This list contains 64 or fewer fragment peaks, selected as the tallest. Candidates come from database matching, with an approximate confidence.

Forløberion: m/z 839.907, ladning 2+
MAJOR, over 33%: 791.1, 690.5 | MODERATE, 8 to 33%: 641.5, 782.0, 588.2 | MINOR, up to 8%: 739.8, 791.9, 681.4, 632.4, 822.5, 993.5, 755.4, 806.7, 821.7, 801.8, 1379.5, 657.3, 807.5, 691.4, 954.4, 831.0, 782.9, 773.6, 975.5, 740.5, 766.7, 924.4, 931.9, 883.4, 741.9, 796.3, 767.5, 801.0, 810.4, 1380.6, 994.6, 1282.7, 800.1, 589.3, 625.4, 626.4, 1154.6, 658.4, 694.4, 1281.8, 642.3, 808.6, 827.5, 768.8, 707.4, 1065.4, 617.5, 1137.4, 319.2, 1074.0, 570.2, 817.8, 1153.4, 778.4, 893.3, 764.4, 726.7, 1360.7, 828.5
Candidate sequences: {"VTVPEAQAKS[+79.9663]PTAGDK": "98%"}
Molecular formula: C68H116N19O28P
Calculated mass: 1677.7975 Da
Bonds covered: 6 of 15
Protein match: Sodium/potassium/calcium exchanger 2 (Slc24a2, Q8BUN9)
Location: 303-318
Neutral mass: 1677.799 Da
Order not shown by the fragments: V1-T2, P4-Q7, P11-K16
Ion assignments: {"precursor-H3PO4^2+": 791.1, "y13^2+": 690.5, "y13-H3PO4^2+": 641.5, "y6": 588.2, "y14^2+": 739.8, "b10-H3PO4": 993.5, "y7": 755.4, "y13": 1379.5, "y7-H3PO4": 657.3, "y9": 954.4, "precursor-H2O^2+": 831.0, "b9": 924.4, "y8": 883.4, "b8": 796.3, "b10-H3PO4 isotope": 994.6, "y6 isotope": 589.3, "y7-H3PO4 isotope": 658.4}

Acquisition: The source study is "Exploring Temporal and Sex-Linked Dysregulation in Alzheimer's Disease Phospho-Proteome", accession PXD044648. Species of origin: Mus musculus. Conditions of this sample: material: hippocampus; time: 9 months of age; extract: TiO2-enriched phosphopeptides. Proteins were subjected to digestion with trypsin. Instrument: LTQ Orbitrap Elite (fragmentation by CID). The fragment scans are low resolution (about ±0.5 m/z).